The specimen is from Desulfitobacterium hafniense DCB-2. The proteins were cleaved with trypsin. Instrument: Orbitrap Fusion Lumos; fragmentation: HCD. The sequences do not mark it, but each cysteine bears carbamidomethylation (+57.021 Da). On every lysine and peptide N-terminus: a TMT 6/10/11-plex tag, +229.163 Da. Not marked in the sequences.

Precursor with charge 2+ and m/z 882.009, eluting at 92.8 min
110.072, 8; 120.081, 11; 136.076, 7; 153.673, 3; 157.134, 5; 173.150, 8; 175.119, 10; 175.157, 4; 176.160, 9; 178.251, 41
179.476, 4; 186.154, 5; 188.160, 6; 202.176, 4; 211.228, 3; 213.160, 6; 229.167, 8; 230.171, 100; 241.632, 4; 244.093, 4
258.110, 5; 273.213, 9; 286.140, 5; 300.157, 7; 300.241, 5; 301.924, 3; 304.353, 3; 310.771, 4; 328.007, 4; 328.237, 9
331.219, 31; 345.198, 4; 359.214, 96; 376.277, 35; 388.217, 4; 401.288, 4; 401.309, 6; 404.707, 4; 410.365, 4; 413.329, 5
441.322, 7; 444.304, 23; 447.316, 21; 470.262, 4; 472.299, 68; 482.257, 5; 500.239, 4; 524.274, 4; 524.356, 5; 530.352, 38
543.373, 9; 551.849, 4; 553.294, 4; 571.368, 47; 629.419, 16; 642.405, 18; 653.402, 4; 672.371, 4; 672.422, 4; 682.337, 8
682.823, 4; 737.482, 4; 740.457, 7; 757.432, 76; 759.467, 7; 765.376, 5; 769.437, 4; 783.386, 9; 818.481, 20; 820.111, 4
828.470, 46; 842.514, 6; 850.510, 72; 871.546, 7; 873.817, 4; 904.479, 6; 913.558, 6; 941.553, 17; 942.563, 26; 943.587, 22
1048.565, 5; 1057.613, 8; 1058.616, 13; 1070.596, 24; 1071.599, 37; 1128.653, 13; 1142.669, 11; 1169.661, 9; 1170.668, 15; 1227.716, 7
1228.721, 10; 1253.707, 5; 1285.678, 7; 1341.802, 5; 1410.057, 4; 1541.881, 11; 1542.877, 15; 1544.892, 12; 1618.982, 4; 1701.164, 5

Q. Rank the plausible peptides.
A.
1) EIVADAIEVM(+15.99)AK - 99%

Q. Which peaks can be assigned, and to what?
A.
230.171 whole tag
258.110 internal-ADA
286.140 internal-VAD
300.157 internal-DAI
331.219 a(1)
359.214 b(1)
376.277 y(1)
444.304 a(2)
447.316 y(2)
472.299 b(2)
530.352 y(3)-CH4SO
543.373 a(3)
571.368 b(3)
629.419 y(4)-CH4SO
642.405 b(4)
757.432 b(5)
828.470 b(6)
871.546 y(6)-CH4SO
913.558 a(7)
941.553 b(7)
1057.613 y(8)-CH4SO
1070.596 b(8)
1128.653 y(9)-CH4SO
1169.661 b(9)
1227.716 y(10)-CH4SO
1228.721 y(10)-CH4SO iso1

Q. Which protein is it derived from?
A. Dihydroxy-acid dehydratase (ilvD, B8FU95), residues 95 to 106.

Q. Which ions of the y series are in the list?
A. y1 and y2.

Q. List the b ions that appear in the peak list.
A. b1, b2, b3, b4, b5, b6, b7, b8 and b9.